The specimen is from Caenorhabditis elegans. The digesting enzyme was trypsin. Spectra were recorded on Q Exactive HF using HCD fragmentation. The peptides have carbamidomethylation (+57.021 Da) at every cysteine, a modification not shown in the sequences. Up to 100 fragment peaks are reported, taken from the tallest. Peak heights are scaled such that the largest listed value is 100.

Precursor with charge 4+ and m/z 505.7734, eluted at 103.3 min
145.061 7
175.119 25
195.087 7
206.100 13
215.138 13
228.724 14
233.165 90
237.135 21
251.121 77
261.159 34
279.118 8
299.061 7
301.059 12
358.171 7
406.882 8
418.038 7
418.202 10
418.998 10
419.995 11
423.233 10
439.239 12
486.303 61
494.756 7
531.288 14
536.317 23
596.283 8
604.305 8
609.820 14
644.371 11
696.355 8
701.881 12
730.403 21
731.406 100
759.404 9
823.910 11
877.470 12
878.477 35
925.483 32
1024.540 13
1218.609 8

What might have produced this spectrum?
* IFIEDAIGHVSNTHPTIR (prob. 90%)

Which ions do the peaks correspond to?
- 175.119: y1
- 233.165: a2
- 261.159: b2
- 406.882: y11+++
- 486.303: y4
- 609.820: y11++
- 701.881: y13++
- 823.910: y15++
- 925.483: y8
Likely interfering peptide: GSSVHQFADSQFGHIFTR [z=4] - b2 145.061, y3 423.233, y4 536.317, y6 730.403, y7 877.470